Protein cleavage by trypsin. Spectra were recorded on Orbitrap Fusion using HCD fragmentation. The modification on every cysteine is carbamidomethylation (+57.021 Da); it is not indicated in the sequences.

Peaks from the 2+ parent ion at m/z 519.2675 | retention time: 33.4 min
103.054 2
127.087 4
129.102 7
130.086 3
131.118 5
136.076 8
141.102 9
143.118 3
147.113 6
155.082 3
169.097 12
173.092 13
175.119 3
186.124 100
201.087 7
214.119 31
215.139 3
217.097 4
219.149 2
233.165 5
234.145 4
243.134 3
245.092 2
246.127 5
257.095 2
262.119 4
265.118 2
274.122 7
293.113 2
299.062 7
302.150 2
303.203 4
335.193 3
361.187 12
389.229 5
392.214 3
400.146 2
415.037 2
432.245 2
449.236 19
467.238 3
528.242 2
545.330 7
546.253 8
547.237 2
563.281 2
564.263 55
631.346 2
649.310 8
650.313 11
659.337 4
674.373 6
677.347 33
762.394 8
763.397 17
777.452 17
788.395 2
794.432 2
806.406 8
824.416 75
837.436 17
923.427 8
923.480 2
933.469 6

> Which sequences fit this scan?
#1 NVFLN(+0.98)GGTSK [very strong, 99%]

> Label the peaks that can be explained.
y1 147.113
y2 234.145
y3 335.193
y4 392.214
y5 449.236
y6 564.263
y7 677.347
y8 824.416
y9 923.480
b2 214.119
b3 361.187
y1-18 129.102
y1-17 130.086
y6-18 546.253
y6-17 547.237
y6-17^2 274.122
y7-18 659.337
y8-18 806.406
a2 186.124

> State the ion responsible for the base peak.
The peak at m/z 186.124 is the ion a2, which here means the first 2 residues (NV), charge 1+, minus CO.

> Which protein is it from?
ATP-dependent zinc metalloprotease FtsH (ftsH, A0AA86DYV8, Sulfurospirillum multivorans), residues 555 to 564.

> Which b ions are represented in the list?
b2 and b3.